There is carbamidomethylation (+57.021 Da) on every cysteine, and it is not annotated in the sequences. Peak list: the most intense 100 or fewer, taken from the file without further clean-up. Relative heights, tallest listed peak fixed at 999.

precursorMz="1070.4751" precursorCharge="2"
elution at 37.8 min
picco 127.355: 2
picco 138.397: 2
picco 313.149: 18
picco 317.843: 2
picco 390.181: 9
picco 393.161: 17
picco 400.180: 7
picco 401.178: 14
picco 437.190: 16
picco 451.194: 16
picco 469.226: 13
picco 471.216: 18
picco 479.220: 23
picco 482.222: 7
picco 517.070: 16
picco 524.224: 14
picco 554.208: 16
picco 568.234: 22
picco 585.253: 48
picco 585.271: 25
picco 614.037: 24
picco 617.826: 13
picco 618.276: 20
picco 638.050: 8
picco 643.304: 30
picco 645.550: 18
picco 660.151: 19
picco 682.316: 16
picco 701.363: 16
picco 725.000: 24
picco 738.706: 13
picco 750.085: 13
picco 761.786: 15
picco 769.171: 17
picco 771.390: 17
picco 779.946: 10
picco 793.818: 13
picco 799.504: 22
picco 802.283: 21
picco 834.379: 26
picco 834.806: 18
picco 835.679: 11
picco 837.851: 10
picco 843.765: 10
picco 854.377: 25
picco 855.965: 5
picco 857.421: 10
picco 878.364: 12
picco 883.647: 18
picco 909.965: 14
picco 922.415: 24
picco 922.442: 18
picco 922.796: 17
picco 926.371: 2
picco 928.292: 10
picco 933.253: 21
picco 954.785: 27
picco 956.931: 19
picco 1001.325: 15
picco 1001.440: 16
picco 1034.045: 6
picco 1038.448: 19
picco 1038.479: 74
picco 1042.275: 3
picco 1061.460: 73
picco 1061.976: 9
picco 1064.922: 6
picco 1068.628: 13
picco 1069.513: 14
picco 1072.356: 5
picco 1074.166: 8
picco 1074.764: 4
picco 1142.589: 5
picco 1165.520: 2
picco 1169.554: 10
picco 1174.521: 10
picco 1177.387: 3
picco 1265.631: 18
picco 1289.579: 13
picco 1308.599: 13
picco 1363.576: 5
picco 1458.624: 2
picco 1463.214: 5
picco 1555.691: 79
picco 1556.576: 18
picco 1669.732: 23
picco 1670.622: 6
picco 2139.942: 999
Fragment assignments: 313.149 is b4, 400.180 is b5, 471.216 is b6, 568.234 is b7-NH3, 585.271 is b7, 682.316 is b8, 834.379 is y7, 857.421 is y8-CH4SO, 1001.440 is b11, 1038.479 is prec-CH4SO(2+), 1061.460 is prec-H2O(2+), 1061.976 is prec-NH3(2+), 1363.576 is b15, 1458.624 is y13, 1555.691 is y14, 1669.732 is y15, 2139.942 is prec
Putative peptide: GPASSANPFGDAFSGPEM[+15.9949]WAK
Confidence: fairly high
Modified residues: oxidation on M18; Theoretical neutral mass: 2138.9368 Da; Precursor mass error: -0.5 ppm; Bond coverage: 8 of 20; Measured neutral mass: 2138.936 Da; Order not fixed by the main ion series: G1-S4, F9-D11, A12-S14, P16-K21

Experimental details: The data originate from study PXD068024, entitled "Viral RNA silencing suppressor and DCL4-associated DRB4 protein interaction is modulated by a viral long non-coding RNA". The material is from Nicotiana benthamiana. Sample conditions: material: leaf; treatment: TurboID-EYFP-p14 (bait); extract: streptavidin enrichment of biotinylated proteins; dose: 200 µM biotin; time: 40 h post-infiltration plus 6 h biotin; method: timsTOF Pro 2, DDA. Protease for the digest: trypsin.